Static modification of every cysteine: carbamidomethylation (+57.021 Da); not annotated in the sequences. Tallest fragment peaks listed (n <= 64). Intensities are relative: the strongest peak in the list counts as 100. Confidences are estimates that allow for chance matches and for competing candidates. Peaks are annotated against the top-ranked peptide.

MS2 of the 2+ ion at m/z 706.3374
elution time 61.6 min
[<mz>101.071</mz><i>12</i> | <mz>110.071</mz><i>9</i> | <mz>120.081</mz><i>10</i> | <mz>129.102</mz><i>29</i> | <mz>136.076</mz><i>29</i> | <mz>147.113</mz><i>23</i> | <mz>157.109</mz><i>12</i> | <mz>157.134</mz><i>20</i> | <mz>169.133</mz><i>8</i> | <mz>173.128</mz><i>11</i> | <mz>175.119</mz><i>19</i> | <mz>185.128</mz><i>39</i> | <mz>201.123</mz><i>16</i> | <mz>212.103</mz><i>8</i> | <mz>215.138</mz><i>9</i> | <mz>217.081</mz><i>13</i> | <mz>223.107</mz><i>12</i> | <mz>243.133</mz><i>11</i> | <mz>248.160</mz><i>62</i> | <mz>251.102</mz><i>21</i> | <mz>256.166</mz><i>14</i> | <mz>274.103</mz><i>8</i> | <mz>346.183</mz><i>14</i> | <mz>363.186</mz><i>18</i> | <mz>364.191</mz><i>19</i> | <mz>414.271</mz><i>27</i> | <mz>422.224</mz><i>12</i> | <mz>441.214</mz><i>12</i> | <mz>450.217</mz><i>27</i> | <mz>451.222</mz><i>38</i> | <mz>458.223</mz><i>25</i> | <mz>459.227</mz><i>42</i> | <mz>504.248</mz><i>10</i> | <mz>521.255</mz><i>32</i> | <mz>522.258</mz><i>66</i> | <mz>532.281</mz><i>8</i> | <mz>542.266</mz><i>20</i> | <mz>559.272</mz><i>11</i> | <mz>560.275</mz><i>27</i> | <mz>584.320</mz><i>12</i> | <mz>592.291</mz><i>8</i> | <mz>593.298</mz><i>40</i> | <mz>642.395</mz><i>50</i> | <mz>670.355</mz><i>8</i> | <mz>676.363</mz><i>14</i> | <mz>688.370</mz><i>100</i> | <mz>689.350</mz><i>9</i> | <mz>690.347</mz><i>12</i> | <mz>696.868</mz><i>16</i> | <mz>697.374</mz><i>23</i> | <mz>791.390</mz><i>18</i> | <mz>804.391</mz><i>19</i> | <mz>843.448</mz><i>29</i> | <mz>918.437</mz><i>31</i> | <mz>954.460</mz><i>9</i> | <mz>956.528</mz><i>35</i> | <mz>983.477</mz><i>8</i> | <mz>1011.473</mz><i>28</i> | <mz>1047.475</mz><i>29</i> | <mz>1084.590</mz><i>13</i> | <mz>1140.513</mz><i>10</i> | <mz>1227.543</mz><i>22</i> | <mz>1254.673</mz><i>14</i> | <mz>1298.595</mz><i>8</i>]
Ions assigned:
175.119	y1 +R
676.363	y6
791.390	y7 +D
954.460	y8 +Y
1011.473	y9 +G
1140.513	y10 +E
1227.543	y11 +S
1298.595	y12 +A
185.128	b2 +LA
458.223	b5 +SEG
157.109	y1-H2O
157.134	a2
136.076	immonium Y
Proposed peptide: LASEGYDADITTR
Probability: 99%
Mods: none; Explained intensity: 19%; Cleavages seen: 8 of 12; Organism: Rhizobium johnstonii
Likely also present: YSIENGGM[+15.9949]EPGLK (2+), giving y1 147.113, b2 251.102, y4 414.271, y6 690.347, y8 804.391, y9 918.437, y10 1047.475

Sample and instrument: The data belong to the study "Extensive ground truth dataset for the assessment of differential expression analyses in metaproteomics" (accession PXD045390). The proteins were cleaved with trypsin. Instrument used: Orbitrap Exploris 480. Fragmentation used: HCD.